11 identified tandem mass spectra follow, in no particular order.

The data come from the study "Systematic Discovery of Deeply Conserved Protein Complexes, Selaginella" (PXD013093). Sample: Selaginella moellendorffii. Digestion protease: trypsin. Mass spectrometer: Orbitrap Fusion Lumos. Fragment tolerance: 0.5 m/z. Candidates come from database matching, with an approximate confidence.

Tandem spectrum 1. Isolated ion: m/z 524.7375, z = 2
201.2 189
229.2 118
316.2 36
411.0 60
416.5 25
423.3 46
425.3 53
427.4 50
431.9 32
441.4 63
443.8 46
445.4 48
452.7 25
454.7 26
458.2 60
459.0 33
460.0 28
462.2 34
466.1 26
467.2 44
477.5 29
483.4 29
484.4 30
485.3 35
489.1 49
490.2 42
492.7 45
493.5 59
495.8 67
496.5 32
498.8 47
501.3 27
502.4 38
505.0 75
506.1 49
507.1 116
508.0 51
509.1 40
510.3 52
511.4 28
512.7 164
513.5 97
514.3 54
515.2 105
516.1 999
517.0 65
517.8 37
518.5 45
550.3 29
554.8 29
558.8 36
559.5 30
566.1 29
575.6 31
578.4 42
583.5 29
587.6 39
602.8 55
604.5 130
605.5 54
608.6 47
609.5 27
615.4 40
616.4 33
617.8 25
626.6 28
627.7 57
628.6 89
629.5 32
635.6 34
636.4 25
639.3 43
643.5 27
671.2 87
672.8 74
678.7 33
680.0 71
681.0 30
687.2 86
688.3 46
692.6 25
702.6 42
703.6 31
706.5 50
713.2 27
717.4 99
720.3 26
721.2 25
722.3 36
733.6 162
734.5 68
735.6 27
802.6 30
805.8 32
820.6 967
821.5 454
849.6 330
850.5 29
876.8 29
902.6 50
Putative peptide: DLSEYFM[Oxidation]K
ID confidence: very strong
Close rivals: n/a
Calculated mass: 1047.4583 Da; Bond coverage: 5 of 7; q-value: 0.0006
What each peak is:
a2 201.2
b2 229.2
b3 316.2
b4-18 427.4
y3 441.4
b4 445.4
p-18^2 516.1
y4 604.5
y4 M+1 605.5
b5 608.6
y5 733.6
y5 M+1 734.5
y6 820.6
y6 M+1 821.5
b7 902.6

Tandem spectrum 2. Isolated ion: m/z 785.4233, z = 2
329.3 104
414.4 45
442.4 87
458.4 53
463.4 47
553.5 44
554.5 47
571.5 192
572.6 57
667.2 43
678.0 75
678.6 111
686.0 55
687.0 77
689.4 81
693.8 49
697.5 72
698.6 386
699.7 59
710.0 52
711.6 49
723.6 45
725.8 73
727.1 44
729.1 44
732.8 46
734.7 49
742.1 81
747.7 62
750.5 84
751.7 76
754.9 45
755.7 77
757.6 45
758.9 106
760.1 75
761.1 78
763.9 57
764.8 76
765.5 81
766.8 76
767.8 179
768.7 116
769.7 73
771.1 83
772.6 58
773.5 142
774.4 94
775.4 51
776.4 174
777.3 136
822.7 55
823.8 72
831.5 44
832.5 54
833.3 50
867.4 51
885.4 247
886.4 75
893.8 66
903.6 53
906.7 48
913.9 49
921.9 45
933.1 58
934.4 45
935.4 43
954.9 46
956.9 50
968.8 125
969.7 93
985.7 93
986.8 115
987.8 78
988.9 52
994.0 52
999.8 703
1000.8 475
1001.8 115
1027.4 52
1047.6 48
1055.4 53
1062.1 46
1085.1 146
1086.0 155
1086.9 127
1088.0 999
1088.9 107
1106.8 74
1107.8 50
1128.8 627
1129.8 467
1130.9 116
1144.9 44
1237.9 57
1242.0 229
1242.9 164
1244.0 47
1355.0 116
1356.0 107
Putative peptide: SQLIEPDDIIIDAK
ID confidence: strong
Close rivals: n/a
Calculated mass: 1568.8298 Da; Bond coverage: 6 of 13; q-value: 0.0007
What each peak is:
b3 329.3
a4 414.4
b4 442.4
b5-18 553.5
b5-17 554.5
b5 571.5
b5 M+1 572.6
y13^2 742.1
b7-18 765.5
y9 999.8
y9 M+1 1000.8
b10-18 1106.8
y10 1128.8
y10 M+1 1129.8
b11 1237.9
y11 1242.0
y11 M+1 1242.9
y12 1355.0
y12 M+1 1356.0

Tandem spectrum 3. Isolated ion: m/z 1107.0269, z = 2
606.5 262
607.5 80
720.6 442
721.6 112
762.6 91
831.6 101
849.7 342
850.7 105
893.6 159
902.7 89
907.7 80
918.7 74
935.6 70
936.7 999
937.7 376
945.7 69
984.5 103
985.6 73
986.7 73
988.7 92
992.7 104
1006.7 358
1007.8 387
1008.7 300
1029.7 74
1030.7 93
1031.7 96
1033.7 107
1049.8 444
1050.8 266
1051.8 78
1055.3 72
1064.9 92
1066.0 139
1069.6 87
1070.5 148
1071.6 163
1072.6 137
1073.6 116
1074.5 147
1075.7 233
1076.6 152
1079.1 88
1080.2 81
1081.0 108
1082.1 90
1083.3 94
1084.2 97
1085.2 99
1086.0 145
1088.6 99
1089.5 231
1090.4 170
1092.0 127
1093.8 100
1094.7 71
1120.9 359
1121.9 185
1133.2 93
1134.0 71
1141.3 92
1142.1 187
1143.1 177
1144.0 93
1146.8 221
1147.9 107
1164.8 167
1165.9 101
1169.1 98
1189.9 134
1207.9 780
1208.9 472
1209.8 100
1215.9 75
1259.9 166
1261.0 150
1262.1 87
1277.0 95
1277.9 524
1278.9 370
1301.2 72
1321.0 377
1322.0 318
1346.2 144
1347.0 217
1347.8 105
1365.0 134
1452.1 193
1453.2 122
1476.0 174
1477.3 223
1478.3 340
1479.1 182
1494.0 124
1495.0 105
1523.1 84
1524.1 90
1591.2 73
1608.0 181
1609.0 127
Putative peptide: VFEGEEAMLSALSENPQSFK
ID confidence: very strong
Close rivals: n/a
Calculated mass: 2212.0358 Da; Bond coverage: 10 of 19; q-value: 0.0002
What each peak is:
y5 606.5
y5 M+1 607.5
y6 720.6
y6 M+1 721.6
b7 762.6
y7 849.7
y7 M+1 850.7
b8 893.6
y8-18 918.7
y8 936.7
y8 M+1 937.7
b9-18 988.7
b9 1006.7
y9-18 1031.7
y9 1049.8
y9 M+1 1050.8
b10-18 1075.7
b10-18 M+1 1076.6
b10 1093.8
b10 M+1 1094.7
y10 1120.9
y10 M+1 1121.9
b11-18 1146.8
b11-18 M+1 1147.9
b11 1164.8
b11 M+1 1165.9
y11-18 1189.9
y11 1207.9
y11 M+1 1208.9
b12-18 1259.9
b12-18 M+1 1261.0
b12 1277.9
b12 M+1 1278.9
y12 1321.0
y12 M+1 1322.0
b13-18 1347.0
b13-18 M+1 1347.8
b13 1365.0
y13 1452.1
y13 M+1 1453.2
b14-18 1476.0
b14 1494.0
b14 M+1 1495.0
y14 1523.1
y14 M+1 1524.1
b15-17 1591.2
b15 1608.0
b15 M+1 1609.0

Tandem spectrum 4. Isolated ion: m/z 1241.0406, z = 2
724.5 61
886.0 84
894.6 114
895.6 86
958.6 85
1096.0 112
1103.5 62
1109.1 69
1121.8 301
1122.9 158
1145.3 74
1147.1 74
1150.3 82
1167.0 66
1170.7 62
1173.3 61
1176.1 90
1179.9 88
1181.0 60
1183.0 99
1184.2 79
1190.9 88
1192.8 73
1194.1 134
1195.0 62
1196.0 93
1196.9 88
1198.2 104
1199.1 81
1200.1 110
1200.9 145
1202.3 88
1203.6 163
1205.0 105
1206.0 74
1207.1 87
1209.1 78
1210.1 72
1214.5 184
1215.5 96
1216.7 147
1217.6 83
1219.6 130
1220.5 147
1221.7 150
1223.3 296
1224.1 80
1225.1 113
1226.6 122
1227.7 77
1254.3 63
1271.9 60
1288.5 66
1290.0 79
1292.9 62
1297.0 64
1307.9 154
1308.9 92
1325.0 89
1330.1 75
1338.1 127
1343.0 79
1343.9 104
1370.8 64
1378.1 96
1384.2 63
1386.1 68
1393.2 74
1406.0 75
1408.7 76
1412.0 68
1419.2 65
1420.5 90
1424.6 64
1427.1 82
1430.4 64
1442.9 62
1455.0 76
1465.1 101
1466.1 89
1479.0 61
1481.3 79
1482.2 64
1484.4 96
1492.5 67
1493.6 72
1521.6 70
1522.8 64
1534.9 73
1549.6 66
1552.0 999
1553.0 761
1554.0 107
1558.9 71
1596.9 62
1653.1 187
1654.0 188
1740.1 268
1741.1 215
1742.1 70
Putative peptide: YQYSSLSTPFSVYDYDMETGK
ID confidence: strong
Close rivals: n/a
Calculated mass: 2480.0730 Da; Bond coverage: 7 of 20; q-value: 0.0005
What each peak is:
b6-18 724.5
y8 958.6
y9 1121.8
y9 M+1 1122.9
y11-18 1290.0
y11 1307.9
y11 M+1 1308.9
b12-18 1343.0
b12-17 1343.9
y12 1455.0
y13-17 1534.9
y13 1552.0
y13 M+1 1553.0
y14 1653.1
y14 M+1 1654.0
y15 1740.1
y15 M+1 1741.1

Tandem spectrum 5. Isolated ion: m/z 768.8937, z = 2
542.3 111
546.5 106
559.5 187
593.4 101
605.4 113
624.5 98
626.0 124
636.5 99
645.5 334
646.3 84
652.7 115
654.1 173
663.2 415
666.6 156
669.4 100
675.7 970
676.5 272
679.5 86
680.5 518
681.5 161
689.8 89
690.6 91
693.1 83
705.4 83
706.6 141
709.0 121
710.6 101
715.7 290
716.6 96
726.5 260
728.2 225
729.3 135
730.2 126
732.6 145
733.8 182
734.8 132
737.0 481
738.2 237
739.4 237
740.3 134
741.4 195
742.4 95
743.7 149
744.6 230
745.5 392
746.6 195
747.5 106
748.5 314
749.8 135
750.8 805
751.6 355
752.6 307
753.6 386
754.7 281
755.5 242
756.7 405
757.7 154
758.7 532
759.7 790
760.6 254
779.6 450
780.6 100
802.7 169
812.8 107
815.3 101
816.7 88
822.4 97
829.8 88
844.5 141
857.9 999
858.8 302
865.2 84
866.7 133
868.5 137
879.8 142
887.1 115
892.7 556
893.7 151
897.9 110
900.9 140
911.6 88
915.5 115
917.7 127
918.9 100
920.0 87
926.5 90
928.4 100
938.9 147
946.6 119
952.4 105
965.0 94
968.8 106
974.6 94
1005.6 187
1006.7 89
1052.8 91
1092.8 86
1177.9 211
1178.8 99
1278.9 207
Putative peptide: LVM[Oxidation]GDIIVSM[Oxidation]NGQK
ID confidence: very strong
Close rivals: n/a
Calculated mass: 1535.7688 Da; Bond coverage: 5 of 13; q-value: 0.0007
What each peak is:
y5 593.4
b6 645.5
b6 M+1 646.3
y12^2 663.2
y6 680.5
y6 M+1 681.5
p-18^2 759.7
y7 779.6
y7 M+1 780.6
y8 892.7
y8 M+1 893.7

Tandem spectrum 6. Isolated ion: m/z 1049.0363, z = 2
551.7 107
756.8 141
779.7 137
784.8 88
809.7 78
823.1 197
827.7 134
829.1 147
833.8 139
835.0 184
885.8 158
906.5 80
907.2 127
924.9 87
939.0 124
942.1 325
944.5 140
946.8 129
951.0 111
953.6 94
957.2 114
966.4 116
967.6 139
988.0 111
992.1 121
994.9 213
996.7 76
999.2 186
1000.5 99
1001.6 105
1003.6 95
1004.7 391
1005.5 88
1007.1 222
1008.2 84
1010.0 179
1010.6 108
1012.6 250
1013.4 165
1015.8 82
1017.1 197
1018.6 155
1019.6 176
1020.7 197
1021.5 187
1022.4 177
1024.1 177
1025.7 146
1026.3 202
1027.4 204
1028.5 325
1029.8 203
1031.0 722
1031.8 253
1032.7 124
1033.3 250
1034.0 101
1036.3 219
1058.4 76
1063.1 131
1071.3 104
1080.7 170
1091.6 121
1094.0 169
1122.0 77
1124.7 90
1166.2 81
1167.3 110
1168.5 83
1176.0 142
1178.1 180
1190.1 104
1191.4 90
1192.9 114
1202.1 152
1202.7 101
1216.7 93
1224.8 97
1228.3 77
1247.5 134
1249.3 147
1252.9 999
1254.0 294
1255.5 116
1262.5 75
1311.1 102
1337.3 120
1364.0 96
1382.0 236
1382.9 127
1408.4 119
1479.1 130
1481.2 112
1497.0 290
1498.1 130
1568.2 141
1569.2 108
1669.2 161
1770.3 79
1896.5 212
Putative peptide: TLITTADEPSSSDLDYIKK
ID confidence: very strong
Close rivals: n/a
Calculated mass: 2096.0525 Da; Bond coverage: 10 of 18; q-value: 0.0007
What each peak is:
y4 551.7
y6 779.7
y14^2 784.8
b8-18 827.7
y16^2 885.8
y17^2 942.1
b10 1029.8
y11 1252.9
y11 M+1 1254.0
y12 1382.0
y12 M+1 1382.9
y13 1497.0
y13 M+1 1498.1
y14 1568.2
y14 M+1 1569.2
y15 1669.2
y16 1770.3

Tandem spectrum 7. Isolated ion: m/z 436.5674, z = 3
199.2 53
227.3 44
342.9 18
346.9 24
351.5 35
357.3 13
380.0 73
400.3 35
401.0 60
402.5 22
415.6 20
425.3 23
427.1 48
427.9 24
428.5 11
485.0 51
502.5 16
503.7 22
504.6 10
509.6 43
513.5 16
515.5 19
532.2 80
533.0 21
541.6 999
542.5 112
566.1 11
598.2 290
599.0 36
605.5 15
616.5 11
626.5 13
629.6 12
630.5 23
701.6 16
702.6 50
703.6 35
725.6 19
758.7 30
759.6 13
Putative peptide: ILLM[Oxidation]ESGGDTKK
ID confidence: strong
Close rivals: n/a
Calculated mass: 1306.6803 Da; Bond coverage: 2 of 11; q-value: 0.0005
What each peak is:
a2 199.2
b2 227.3
y7^2 346.9
y10^2 541.6
y11^2 or b5-18 598.2

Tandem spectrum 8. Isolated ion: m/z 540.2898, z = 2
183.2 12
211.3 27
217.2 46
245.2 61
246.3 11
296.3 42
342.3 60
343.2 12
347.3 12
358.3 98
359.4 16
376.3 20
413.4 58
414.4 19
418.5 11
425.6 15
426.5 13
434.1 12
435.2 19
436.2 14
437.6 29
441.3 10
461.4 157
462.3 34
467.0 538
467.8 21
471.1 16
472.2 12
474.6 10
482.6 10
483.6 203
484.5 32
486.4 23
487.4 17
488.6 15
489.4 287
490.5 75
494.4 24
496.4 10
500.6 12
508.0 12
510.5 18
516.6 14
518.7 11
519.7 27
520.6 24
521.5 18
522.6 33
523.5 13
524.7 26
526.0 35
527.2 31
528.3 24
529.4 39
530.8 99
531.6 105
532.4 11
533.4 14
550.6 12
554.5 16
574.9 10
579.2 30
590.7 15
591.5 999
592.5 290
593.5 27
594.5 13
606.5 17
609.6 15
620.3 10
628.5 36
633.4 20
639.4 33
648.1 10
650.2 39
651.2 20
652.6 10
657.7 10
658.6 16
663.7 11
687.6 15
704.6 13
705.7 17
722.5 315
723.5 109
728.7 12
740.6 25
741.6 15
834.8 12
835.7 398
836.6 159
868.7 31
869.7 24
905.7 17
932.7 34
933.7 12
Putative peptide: FPLMPFTAR
ID confidence: very strong
Close rivals: n/a
Calculated mass: 1078.5634 Da; Bond coverage: 5 of 8; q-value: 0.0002
What each peak is:
a2 217.2
b2 245.2
y5^2 296.3
b3 358.3
b3 M+1 359.4
a4 461.4
y8^2 467.0
b4 489.4
b4 M+1 490.5
y4 494.4
p-18^2 531.6
y5 591.5
y5 M+1 592.5
y6 722.5
y6 M+1 723.5
y7 835.7
y7 M+1 836.6
y8 932.7
y8 M+1 933.7

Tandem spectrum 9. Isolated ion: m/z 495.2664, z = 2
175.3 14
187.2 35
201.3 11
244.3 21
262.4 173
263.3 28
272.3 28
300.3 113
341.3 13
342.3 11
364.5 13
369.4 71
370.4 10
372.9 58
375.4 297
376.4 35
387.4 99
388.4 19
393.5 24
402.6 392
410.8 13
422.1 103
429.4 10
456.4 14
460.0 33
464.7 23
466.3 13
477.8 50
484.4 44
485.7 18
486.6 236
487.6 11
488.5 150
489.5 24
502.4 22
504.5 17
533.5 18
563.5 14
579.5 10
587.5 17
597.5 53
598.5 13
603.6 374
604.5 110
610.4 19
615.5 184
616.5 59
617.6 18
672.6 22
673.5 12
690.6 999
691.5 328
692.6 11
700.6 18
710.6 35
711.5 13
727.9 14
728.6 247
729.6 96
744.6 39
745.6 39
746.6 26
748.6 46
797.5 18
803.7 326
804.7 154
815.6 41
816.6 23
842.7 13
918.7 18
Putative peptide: ADISDILSR
ID confidence: very strong
Close rivals: n/a
Calculated mass: 988.5189 Da; Bond coverage: 8 of 8; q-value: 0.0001
What each peak is:
b2 187.2
y2-18 244.3
y2 262.4
a3 272.3
b3 300.3
b4-18 369.4
b4-18 M+1 370.4
y3 375.4
y3 M+1 376.4
b4 387.4
b4 M+1 388.4
y7^2 402.6
y8^2 460.0
b5-18 484.4
p-18^2 486.6
y4 488.5
y4 M+1 489.5
b5 502.4
b6-18 597.5
b6-18 M+1 598.5
y5 603.6
y5 M+1 604.5
b6 615.5
b6 M+1 616.5
y6-18 672.6
y6 690.6
y6 M+1 691.5
b7-18 710.6
b7-18 M+1 711.5
b7 728.6
b7 M+1 729.6
y7 803.7
y7 M+1 804.7
b8 815.6
b8 M+1 816.6

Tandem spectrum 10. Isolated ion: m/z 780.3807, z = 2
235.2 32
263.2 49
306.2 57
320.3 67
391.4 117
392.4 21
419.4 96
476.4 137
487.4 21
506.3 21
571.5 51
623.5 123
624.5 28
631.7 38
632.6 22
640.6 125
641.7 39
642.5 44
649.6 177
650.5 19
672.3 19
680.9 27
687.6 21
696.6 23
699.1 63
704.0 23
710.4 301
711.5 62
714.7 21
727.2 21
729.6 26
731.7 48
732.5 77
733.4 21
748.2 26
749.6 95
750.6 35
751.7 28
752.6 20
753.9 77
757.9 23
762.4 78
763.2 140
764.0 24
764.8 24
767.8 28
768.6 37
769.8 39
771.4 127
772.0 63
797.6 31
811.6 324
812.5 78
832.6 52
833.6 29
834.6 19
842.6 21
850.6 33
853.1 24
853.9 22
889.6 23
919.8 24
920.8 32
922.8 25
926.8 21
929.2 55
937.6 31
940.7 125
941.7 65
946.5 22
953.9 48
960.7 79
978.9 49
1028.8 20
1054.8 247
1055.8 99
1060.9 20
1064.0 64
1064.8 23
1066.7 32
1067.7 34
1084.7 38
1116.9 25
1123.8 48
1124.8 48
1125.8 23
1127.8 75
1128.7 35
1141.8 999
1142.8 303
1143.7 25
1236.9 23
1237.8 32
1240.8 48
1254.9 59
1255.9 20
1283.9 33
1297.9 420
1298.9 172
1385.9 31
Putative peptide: YVGVSNETSFGIMR
ID confidence: very strong
Close rivals: n/a
Calculated mass: 1558.7450 Da; Bond coverage: 11 of 13; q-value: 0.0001
What each peak is:
y2 306.2
b3 320.3
a4 391.4
y3 or b4 419.4
y4 476.4
b5 506.3
y5 623.5
y5 M+1 624.5
y12-18^2 640.6
y12^2 649.6
y6 710.4
y6 M+1 711.5
b7-18 731.7
b7-17 732.5
b7-17 M+1 733.4
b7 749.6
b7 M+1 750.6
p-18^2 771.4
y7 811.6
y7 M+1 812.5
b8-18 832.6
b8 850.6
b9-18 919.8
b9 937.6
y8 940.7
y8 M+1 941.7
y9 1054.8
y9 M+1 1055.8
b10-18 1066.7
b10-17 1067.7
b10 1084.7
y10 1141.8
y10 M+1 1142.8
b12-18 1236.9
b12-17 1237.8
y11 1240.8
b12 1254.9
b12 M+1 1255.9
y12 1297.9
y12 M+1 1298.9
b13 1385.9

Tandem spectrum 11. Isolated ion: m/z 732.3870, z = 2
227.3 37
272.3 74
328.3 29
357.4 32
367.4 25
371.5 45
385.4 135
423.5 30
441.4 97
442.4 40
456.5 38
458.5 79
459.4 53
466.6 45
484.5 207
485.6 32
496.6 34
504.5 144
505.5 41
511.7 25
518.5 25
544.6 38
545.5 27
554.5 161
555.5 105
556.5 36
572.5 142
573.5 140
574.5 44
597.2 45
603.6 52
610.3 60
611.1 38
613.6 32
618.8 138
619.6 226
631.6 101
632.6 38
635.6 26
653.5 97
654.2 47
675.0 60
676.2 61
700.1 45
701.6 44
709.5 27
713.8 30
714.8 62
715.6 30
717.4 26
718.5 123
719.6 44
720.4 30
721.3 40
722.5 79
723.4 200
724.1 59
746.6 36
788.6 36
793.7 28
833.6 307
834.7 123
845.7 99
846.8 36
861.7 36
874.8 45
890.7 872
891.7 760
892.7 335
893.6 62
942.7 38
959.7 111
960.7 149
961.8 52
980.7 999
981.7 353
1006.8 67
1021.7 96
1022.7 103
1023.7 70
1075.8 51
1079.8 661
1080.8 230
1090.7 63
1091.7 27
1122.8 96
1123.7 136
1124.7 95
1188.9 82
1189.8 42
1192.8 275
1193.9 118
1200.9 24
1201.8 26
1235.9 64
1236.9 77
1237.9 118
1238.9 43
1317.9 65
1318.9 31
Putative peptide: SAIIVFDDVDIEK
ID confidence: very strong
Close rivals: n/a
Calculated mass: 1462.7555 Da; Bond coverage: 11 of 12; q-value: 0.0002
What each peak is:
b3 272.3
a4 357.4
b4-18 367.4
y3-18 371.5
b4 385.4
a5 456.5
b5-18 466.6
b5 484.5
b5 M+1 485.6
y4 504.5
y4 M+1 505.5
b6-18 613.6
b6 631.6
b6 M+1 632.6
y11^2 653.5
y6-17 701.6
y6 718.5
y6 M+1 719.6
b7 746.6
y7 833.6
y7 M+1 834.7
b8 861.7
b9-18 942.7
b9 960.7
b9 M+1 961.8
y8 980.7
y8 M+1 981.7
b10 1075.8
y9 1079.8
y9 M+1 1080.8
b11 1188.9
b11 M+1 1189.8
y10 1192.8
y10 M+1 1193.9
b12 1317.9
b12 M+1 1318.9